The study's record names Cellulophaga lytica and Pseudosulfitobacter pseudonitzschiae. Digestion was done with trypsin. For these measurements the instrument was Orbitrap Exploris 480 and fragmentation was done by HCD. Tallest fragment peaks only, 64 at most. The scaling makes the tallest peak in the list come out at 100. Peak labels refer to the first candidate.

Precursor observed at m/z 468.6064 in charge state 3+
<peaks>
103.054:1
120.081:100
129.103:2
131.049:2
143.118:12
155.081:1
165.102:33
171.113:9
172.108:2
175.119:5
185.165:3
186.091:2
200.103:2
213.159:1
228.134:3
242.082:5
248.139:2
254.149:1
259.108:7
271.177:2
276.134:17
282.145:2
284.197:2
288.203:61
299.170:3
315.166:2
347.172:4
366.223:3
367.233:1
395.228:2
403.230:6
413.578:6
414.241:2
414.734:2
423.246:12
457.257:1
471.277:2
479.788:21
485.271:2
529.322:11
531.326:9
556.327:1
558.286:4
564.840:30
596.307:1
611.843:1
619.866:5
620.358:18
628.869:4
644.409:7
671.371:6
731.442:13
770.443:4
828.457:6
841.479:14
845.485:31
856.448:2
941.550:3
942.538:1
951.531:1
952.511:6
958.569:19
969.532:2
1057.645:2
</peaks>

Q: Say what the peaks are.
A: y(1) (175.119), y(2) (288.203), y(3) (403.230), y(4) (531.326), y(5) (644.409), y(6) (731.442), y(6)^2 (366.223), y(7) (845.485), y(7)^2 (423.246), y(8) (958.569), y(8)^2 (479.788), y(9) (1057.645), y(9)^2 (529.322), y(10)^2 (564.840), y(11)^2 (628.869), b(2) (276.134), b(3) (347.172), y(2)-NH3 (271.177), y(7)-NH3 (828.457), y(7)-H2O^2 (414.241), y(7)-NH3^2 (414.734), y(8)-NH3 (941.550), y(8)-NH3^2 (471.277), y(10)-NH3^2 (556.327), y(11)-H2O^2 (619.866), y(11)-NH3^2 (620.358), b(2)-NH3 (259.108), a(2) (248.139), internal AV-CO (143.118), internal AV (171.113), internal QA-CO (172.108), internal VI-CO (185.165), internal QA (200.103), internal VI (213.159), internal IN (228.134), internal AVI (284.197), internal QAV (299.170), internal INS (315.166), Imm-F (120.081)

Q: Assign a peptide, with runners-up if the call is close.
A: FQAVINSLKDIR
Posterior probability: 99%
Alternative assignments: none in contention

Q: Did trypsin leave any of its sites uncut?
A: Count: 1. Location: after K9.